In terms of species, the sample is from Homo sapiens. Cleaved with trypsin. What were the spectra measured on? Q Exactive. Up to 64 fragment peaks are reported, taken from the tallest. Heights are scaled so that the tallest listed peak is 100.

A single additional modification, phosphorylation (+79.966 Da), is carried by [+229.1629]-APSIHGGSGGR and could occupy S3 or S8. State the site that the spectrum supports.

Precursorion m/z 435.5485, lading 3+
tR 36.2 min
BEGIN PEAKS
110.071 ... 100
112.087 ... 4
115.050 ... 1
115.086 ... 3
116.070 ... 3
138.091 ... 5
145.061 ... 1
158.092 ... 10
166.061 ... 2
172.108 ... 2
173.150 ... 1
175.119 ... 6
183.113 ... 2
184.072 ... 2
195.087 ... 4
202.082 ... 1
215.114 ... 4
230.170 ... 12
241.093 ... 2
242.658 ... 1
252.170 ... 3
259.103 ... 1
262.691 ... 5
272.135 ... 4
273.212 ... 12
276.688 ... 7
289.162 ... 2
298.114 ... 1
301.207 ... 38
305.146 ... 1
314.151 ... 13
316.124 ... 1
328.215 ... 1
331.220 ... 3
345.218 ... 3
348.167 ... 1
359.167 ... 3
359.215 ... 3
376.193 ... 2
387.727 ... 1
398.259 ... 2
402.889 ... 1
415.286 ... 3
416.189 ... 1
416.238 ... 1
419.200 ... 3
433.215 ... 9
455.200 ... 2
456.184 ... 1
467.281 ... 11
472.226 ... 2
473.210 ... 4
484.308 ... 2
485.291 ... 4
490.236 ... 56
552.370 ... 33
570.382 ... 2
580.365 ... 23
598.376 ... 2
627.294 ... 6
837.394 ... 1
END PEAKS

The modification is located at S3, i.e. [+229.1629]-APS[+79.9663]IHGGSGGR. The signal assigned to y7(2+) at 314.151, y5 at 433.215 and y6 at 490.236 is compatible with S3 and not with S8.

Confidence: secure, 99%
Peak assignments: 175.119 is y1, 289.162 is y3, 376.193 is y4, 433.215 is y5, 490.236 is y6, 627.294 is y7, 314.151 is y7(2+), 301.207 is b1, 398.259 is b2, 158.092 is y1-17, 215.114 is y2-17, 272.135 is y3-17, 359.167 is y4-17, 416.189 is y5-17, 472.226 is y6-18, 473.210 is y6-17, 305.146 is y7-18(2+), 467.281 is b3-98, 580.365 is b4-98, 359.215 is b5-98(2+), 387.727 is b6-98(2+), 416.238 is b7-98(2+), 273.212 is a1, 402.889 is parent-98(3+), 115.050 is int(GG), 145.061 is int(GS), 184.072 is int(GGS-18), 195.087 is int(HG), 202.082 is int(GGS), 259.103 is int(GGSG), 110.071 is imm. H, 112.087 is imm. R-17, 230.170 is intact tag